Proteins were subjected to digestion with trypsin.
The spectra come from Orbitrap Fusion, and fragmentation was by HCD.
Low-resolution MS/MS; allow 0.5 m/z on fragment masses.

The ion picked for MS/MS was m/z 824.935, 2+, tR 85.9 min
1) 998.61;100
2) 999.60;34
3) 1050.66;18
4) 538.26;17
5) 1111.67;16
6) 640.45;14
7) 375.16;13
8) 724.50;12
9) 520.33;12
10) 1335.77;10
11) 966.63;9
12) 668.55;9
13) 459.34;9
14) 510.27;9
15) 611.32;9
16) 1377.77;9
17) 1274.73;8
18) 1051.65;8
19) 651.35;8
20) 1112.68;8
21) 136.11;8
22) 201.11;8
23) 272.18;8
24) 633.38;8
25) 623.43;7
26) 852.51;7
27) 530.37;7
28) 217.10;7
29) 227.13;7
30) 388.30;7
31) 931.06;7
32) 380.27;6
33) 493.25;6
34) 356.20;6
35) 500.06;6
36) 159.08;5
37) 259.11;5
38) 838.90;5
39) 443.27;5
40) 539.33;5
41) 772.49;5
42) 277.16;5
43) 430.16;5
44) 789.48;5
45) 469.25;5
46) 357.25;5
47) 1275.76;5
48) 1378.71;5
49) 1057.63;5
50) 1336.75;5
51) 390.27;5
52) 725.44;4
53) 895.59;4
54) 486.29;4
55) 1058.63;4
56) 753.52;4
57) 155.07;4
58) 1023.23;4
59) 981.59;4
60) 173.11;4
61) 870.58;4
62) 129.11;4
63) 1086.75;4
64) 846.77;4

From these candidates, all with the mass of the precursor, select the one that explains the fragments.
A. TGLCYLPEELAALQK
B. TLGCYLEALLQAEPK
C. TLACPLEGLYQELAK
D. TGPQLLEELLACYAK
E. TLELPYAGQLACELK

The peptide is TGLCYLPEELAALQK (A). Series b and y, matched ions: 14 for A, 9 for B, 2 for C, 5 for D and 1 for E.

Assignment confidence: 0.99
Peak annotations: 129.11 y1-H2O, 136.11 imm Y, 159.08 b2, 272.18 b3, 375.16 b4, 388.30 y3, 459.34 y4, 500.06 y9++, 510.27 a5, 520.33 b5-H2O, 530.37 y5, 538.26 b5, 539.33 b5 isotope, 623.43 a6, 633.38 b6-H2O, 651.35 b6, 772.49 y7, 981.59 y9-NH3, 998.61 y9, 999.60 y9 isotope, 1111.67 y10, 1112.68 y10 isotope, 1274.73 y11, 1275.76 y11 isotope, 1377.77 y12, 1378.71 y12 isotope